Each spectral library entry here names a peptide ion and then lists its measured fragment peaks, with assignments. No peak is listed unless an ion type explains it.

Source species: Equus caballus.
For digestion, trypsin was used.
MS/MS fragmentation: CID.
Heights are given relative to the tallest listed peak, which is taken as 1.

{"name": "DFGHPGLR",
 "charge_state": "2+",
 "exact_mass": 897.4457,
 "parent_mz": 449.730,
 "data": [[70.064,0.07,"imm(P)"],[110.070,0.31,"imm(H)"],[155.082,0.12,"internal PG"],[167.094,0.18,"internal GH-CO"],[195.088,0.09,"internal GH"],[235.110,0.21,"a2"],[263.106,0.09,"b2"],[271.178,0.12,"y2-NH3"],[290.174,0.07,"y5^2"],[318.682,0.24,"y6^2"],[392.212,0.03,"y7^2"],[442.277,1.00,"y4"],[457.177,0.04,"b4"],[579.329,0.12,"y5"],[636.361,0.14,"y6"]]}
Estimated probability: 90%

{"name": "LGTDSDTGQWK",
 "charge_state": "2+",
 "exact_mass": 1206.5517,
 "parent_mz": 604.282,
 "data": [[74.059,0.04,"imm(T)"],[86.096,1.00,"imm(L/I)"],[143.118,0.08,"a2"],[147.113,0.30,"y1"],[171.110,0.05,"b2"],[256.094,0.13,"internal GTD-H2O"],[272.159,0.08,"b3"],[274.101,0.02,"internal GTD"],[333.197,0.05,"y2"],[387.191,0.13,"b4"],[474.216,0.03,"b5"],[510.219,0.05,"y9-H2O^2"],[510.719,0.06,"y9-NH3^2"],[518.264,0.07,"y4"],[519.230,0.10,"y9^2"],[538.732,0.03,"y10-H2O^2"],[589.246,0.07,"b6"],[595.273,0.67,"parent-H2O^2"],[619.315,0.03,"y5"],[672.279,0.02,"b7-H2O"],[734.338,0.17,"y6"],[804.348,0.02,"y7-NH3"],[821.377,0.20,"y7"],[918.394,0.10,"y8-H2O"],[936.409,0.12,"y8"],[1037.450,0.06,"y9"],[1044.432,0.05,"b10-NH3"],[1094.473,0.09,"y10"]]}
Estimated probability: 99%

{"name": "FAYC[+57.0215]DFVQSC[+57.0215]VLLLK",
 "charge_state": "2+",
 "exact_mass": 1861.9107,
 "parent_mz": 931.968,
 "data": [[120.081,0.91,"imm(F)"],[129.102,0.46,"y1-H2O"],[136.075,1.00,"imm(Y)"],[147.111,0.71,"y1"],[191.119,0.46,"a2"],[219.114,0.76,"b2"],[260.199,0.62,"y2"],[657.228,0.34,"b5"],[922.958,0.71,"parent-H2O^2"],[960.556,0.72,"y8"],[1059.604,0.38,"y9"],[1118.466,0.47,"b9"]]}
Estimated probability: 99%